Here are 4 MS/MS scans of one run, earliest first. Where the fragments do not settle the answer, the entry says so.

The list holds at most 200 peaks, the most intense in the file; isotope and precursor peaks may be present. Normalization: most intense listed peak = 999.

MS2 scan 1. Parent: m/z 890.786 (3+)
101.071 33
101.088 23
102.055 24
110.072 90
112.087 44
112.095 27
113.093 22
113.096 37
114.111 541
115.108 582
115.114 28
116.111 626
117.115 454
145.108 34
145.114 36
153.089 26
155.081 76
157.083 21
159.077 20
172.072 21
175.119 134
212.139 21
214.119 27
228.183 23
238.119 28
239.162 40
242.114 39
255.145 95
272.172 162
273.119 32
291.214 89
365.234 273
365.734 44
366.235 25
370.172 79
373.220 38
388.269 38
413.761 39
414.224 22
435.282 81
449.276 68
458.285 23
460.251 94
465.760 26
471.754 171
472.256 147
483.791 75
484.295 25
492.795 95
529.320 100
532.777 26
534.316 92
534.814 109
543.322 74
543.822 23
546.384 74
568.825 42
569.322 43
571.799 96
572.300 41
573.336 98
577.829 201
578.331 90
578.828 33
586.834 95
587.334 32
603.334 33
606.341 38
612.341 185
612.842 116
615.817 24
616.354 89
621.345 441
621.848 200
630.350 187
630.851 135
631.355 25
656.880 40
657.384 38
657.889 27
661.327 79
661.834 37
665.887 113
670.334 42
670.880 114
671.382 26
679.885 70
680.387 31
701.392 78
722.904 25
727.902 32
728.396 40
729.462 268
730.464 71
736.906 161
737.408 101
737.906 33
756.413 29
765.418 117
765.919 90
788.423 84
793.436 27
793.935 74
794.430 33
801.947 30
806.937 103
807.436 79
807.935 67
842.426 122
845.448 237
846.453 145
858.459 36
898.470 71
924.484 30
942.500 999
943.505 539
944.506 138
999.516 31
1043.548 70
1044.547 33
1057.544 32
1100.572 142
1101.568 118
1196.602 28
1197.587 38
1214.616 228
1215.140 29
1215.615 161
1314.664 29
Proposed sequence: [iTRAQ4plex]-RSK[iTRAQ4plex]S[Phospho]PASTSSVNGTPGSQLSTPR (confidence 90%); [iTRAQ4plex]-RS[Phospho]K[iTRAQ4plex]SPASTSSVNGTPGSQLSTPR (confidence 10%)
These differ only in where the modification sits.
Fragment annotation under the best match:
mz,ion
175.119,y1
272.172,y2
373.220,y3
460.251,y4
573.336,y5
701.392,y6
788.423,y7
845.448,y8
942.500,y9
471.754,y9^2
1043.548,y10
1100.572,y11
1214.616,y12
414.224,b4^2
924.484,b5
255.145,y2-NH3
1196.602,y12-H2O
1197.587,y12-NH3
729.462,b4-H3PO4
365.234,b4-H3PO4^2
413.761,b5-H3PO4^2
449.276,b6-H3PO4^2
492.795,b7-H3PO4^2
532.777,b7-H2O^2
543.322,b8-H3PO4^2
586.834,b9-H3PO4^2
630.350,b10-H3PO4^2
670.334,b10-H2O^2
679.885,b11-H3PO4^2
736.906,b12-H3PO4^2
765.418,b13-H3PO4^2
155.081,int. PG
159.077,int. AS
172.072,int. NG
214.119,int. VN
242.114,int. PGS
273.119,int. NGT
370.172,int. NGTP
101.071,imm Q
112.087,imm R-NH3
145.108,whole tag
114.111,tag reporter
115.108,tag reporter
115.114,tag reporter
116.111,tag reporter
117.115,tag reporter
365.734,b4-H3PO4^2 iso1
366.235,b4-H3PO4^2 iso2
472.256,y9^2 iso1
543.822,b8-H3PO4^2 iso1
587.334,b9-H3PO4^2 iso1
630.851,b10-H3PO4^2 iso1
631.355,b10-H3PO4^2 iso2
680.387,b11-H3PO4^2 iso1
730.464,b4-H3PO4 iso1
737.408,b12-H3PO4^2 iso1
737.906,b12-H3PO4^2 iso2
765.919,b13-H3PO4^2 iso1
846.453,y8 iso1
943.505,y9 iso1
944.506,y9 iso2
1044.547,y10 iso1
1101.568,y11 iso1
1215.615,y12 iso1

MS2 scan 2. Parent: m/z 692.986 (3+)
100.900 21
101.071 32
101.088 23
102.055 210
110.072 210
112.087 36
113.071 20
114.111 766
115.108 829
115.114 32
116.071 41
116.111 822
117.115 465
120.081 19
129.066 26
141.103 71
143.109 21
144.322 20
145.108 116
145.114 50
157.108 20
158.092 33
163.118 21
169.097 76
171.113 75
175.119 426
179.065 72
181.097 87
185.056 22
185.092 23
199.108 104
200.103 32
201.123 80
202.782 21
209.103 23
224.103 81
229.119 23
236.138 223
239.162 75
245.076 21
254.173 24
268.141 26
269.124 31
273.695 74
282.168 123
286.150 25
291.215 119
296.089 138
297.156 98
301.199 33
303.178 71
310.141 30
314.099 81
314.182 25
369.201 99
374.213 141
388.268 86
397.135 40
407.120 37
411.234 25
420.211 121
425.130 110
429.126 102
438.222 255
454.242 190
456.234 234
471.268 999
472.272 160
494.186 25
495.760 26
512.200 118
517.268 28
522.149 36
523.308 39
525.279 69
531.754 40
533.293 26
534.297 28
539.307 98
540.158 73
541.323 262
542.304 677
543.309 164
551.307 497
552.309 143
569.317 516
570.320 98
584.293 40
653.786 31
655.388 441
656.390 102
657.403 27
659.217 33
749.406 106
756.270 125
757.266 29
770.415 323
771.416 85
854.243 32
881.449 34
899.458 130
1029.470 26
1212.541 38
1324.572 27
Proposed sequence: [iTRAQ4plex]-HSSLPTES[Phospho]DEDIAPAQR (confidence 70%); [iTRAQ4plex]-HSSLPT[Phospho]ESDEDIAPAQR (confidence 30%)
These differ only in where the modification sits.
Fragment annotation under the best match:
mz,ion
175.119,y1
303.178,y2
374.213,y3
471.268,y4
236.138,y4^2
542.304,y5
655.388,y6
770.415,y7
899.458,y8
282.168,b1
369.201,b2
456.234,b3
569.317,b4
157.108,y1-H2O
158.092,y1-NH3
286.150,y2-NH3
454.242,y4-NH3
525.279,y5-NH3
881.449,y8-H2O
1212.541,y11-H3PO4
438.222,b3-H2O
551.307,b4-H2O
749.406,b6-H2O
1324.572,b11-H3PO4
254.173,a1
541.323,a4
141.103,int. AP-CO
169.097,int. AP
171.113,int. PT-CO
181.097,int. PT-H2O
199.108,int. PT
200.103,int. AQ
201.123,int. SL
229.119,int. DI
245.076,int. DE
297.156,int. PAQ
101.071,imm Q
102.055,imm E
110.072,imm H
112.087,imm R-NH3
145.108,whole tag
114.111,tag reporter
115.108,tag reporter
115.114,tag reporter
116.111,tag reporter
117.115,tag reporter
472.272,y4 iso1
543.309,y5 iso1
552.309,b4-H2O iso1
570.320,b4 iso1
656.390,y6 iso1
771.416,y7 iso1

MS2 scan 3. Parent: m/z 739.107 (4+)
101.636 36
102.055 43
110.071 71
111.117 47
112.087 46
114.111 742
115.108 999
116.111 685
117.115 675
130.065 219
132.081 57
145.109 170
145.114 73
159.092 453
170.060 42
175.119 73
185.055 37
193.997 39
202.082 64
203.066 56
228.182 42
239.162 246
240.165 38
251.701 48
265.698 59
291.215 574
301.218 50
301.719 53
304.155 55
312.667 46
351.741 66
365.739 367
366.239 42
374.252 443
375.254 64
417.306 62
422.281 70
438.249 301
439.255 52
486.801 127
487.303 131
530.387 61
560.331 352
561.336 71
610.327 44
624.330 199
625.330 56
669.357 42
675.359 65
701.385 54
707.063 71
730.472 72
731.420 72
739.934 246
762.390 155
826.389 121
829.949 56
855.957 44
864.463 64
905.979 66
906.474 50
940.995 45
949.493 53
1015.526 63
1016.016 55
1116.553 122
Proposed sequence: [iTRAQ4plex]-K[iTRAQ4plex]IAELEEERSQGS[Phospho]TSNSDWM[Oxidation]K[iTRAQ4plex] (confidence 60%); [iTRAQ4plex]-K[iTRAQ4plex]IAELEEERSQGSTS[Phospho]NSDWM[Oxidation]K[iTRAQ4plex] (confidence 15%); [iTRAQ4plex]-K[iTRAQ4plex]IAELEEERS[Phospho]QGSTSNSDWM[Oxidation]K[iTRAQ4plex] (confidence 15%); [iTRAQ4plex]-K[iTRAQ4plex]IAELEEERSQGST[Phospho]SNSDWM[Oxidation]K[iTRAQ4plex] (confidence 10%)
These differ only in where the modification sits.
Fragment annotation under the best match:
mz,ion
291.215,y1
438.249,y2
624.330,y3
312.667,y3^2
826.389,y5
417.306,b1
530.387,b2
265.698,b2^2
301.218,b3^2
730.472,b4
365.739,b4^2
422.281,b5^2
486.801,b6^2
829.949,b12^2
374.252,y2-CH4SO
560.331,y3-CH4SO
304.155,y3-NH3^2
675.359,y4-CH4SO
762.390,y5-CH4SO
864.463,b13-H3PO4^2
1015.526,b16-H3PO4^2
1116.553,b18-H3PO4^2
185.055,int. SD-H2O
202.082,int. SN
203.066,int. SD
102.055,imm E
112.087,imm R-NH3
159.092,imm W
145.109,whole tag
114.111,tag reporter
115.108,tag reporter
116.111,tag reporter
117.115,tag reporter
366.239,b4^2 iso1
375.254,y2-CH4SO iso1
439.255,y2 iso1
487.303,b6^2 iso1
561.336,y3-CH4SO iso1
625.330,y3 iso1

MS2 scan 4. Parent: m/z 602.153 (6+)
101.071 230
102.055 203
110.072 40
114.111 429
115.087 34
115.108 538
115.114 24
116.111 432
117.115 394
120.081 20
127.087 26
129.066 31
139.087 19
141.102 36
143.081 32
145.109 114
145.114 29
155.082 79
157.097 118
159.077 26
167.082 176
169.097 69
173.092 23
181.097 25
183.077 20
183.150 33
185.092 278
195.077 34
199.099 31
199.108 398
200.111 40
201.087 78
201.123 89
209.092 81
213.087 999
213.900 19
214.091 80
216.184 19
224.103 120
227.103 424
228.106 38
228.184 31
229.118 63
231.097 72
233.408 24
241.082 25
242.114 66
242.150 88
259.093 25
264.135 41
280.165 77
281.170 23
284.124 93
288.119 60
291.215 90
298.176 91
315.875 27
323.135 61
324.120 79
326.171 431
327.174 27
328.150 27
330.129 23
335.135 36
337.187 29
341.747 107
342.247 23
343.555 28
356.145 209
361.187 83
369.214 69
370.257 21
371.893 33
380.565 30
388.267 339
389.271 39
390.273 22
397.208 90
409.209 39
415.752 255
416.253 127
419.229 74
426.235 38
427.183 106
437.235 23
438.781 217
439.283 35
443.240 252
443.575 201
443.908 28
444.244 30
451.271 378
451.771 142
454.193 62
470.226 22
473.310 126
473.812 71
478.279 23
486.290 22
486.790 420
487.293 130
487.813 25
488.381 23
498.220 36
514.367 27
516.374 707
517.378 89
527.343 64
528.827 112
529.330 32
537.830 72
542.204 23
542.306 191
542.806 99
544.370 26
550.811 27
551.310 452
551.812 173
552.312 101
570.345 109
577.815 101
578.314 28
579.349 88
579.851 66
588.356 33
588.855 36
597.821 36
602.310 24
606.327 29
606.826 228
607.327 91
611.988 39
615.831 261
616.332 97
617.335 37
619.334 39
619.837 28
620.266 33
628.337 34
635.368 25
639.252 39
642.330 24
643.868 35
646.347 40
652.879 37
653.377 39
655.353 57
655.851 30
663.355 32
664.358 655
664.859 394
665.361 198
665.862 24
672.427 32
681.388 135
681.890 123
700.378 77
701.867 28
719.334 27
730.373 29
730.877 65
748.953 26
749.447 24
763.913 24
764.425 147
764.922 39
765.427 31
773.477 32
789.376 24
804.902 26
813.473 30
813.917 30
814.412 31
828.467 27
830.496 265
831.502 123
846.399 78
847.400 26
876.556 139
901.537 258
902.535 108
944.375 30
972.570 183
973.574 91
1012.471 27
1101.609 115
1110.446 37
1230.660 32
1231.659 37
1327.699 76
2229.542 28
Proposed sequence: [iTRAQ4plex]-VK[iTRAQ4plex]PPPS[Phospho]PTTEGPSLQPDLAPEEAAGTQRPK[iTRAQ4plex] (confidence 98%)
Fragment annotation:
mz,ion
291.215,y1
388.267,y2
544.370,y3
672.427,y4
773.477,y5
830.496,y6
415.752,y6^2
901.537,y7
451.271,y7^2
972.570,y8
486.790,y8^2
1101.609,y9
551.310,y9^2
1230.660,y10
615.831,y10^2
1327.699,y11
664.358,y11^2
443.240,y11^3
516.374,b2
701.867,b10^2
730.373,b11^2
370.257,y2-H2O
527.343,y3-NH3
813.473,y6-NH3
478.279,y8-NH3^2
542.306,y9-H2O^2
606.826,y10-H2O^2
655.353,y11-H2O^2
876.556,b6-H3PO4
438.781,b6-H3PO4^2
537.830,b8-H3PO4^2
577.815,b8-H2O^2
588.356,b9-H3PO4^2
628.337,b9-H2O^2
652.879,b10-H3PO4^2
681.388,b11-H3PO4^2
216.184,a1
488.381,a2
115.087,int. AA-CO
127.087,int. GP-CO
129.066,int. AG
141.102,int. AP-CO
143.081,int. AA
155.082,int. GP
157.097,int. PS-CO
159.077,int. GT
167.082,int. PS-H2O
169.097,int. AP
173.092,int. EA-CO
181.097,int. PT-H2O
183.077,int. EA-H2O
185.092,int. PS
199.108,int. PT
201.087,int. EA
201.123,int. SL
209.092,int. PE-H2O
213.087,int. PD
224.103,int. GPS-H2O
227.103,int. PE
229.118,int. DL
231.097,int. TE
241.082,int. EE-H2O
242.114,int. GPS
242.150,int. LQ
259.093,int. EE
280.165,int. PSL-H2O
284.124,int. EGP
288.119,int. TEG
298.176,int. PSL
326.171,int. PDL
330.129,int. EEA
356.145,int. PEE
397.208,int. PDLA
426.235,int. PSLQ
427.183,int. APEE
498.220,int. PEEAA
101.071,imm Q
102.055,imm E
145.109,whole tag
114.111,tag reporter
115.108,tag reporter
115.114,tag reporter
116.111,tag reporter
117.115,tag reporter
200.111,int. PT iso1
214.091,int. PD iso1
228.106,int. PE iso1
281.170,int. PSL-H2O iso1
327.174,int. PDL iso1
389.271,y2 iso1
390.273,y2 iso2
416.253,y6^2 iso1
439.283,b6-H3PO4^2 iso1
443.575,y11^3 iso1
443.908,y11^3 iso2
444.244,y11^3 iso3
451.771,y7^2 iso1
487.293,y8^2 iso1
517.378,b2 iso1
542.806,y9-H2O^2 iso1
551.812,y9^2 iso1
552.312,y9^2 iso2
578.314,b8-H2O^2 iso1
588.855,b9-H3PO4^2 iso1
607.327,y10-H2O^2 iso1
616.332,y10^2 iso1
653.377,b10-H3PO4^2 iso1
655.851,y11-H2O^2 iso1
664.859,y11^2 iso1
665.361,y11^2 iso2
665.862,y11^2 iso3
681.890,b11-H3PO4^2 iso1
831.502,y6 iso1
902.535,y7 iso1
973.574,y8 iso1
1231.659,y10 iso1

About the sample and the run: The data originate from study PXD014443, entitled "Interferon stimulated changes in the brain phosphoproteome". The biological source of the sample is Mus musculus. Experimental condition: material: primary astrocytes; extract: singly phosphorylated peptides; fraction: 2. Digested with trypsin. The peptides were measured on Q Exactive.